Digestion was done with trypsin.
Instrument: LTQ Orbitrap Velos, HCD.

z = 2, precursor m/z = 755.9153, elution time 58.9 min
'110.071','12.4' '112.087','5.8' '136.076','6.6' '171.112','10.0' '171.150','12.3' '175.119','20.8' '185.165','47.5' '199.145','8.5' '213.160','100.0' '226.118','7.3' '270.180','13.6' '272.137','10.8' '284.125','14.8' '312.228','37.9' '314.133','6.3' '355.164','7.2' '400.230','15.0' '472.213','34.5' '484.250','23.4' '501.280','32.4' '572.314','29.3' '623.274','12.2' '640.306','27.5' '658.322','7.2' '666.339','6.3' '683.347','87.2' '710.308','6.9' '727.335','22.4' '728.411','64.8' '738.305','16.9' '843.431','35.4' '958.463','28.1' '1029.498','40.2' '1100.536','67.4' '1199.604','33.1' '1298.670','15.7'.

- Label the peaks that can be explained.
  175.119,y(1)
501.280,y(4)
572.314,y(5)
728.411,y(7)
843.431,y(8)
958.463,y(9)
1029.498,y(10)
1100.536,y(11)
1199.604,y(12)
1298.670,y(13)
213.160,b(2)
312.228,b(3)
484.250,y(4)-NH3
185.165,a(2)
171.112,int VA
171.150,int VV-CO
199.145,int VV
226.118,int PQ
270.180,int VVA
112.087,Imm-R-NH3

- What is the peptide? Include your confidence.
  VLVVAADDGVAPQTR
Estimated confidence: 0.99
Lower-ranked matches: none found

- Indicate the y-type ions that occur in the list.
  y1, y4, y5, y7, y8, y9, y10, y11, y12 and y13.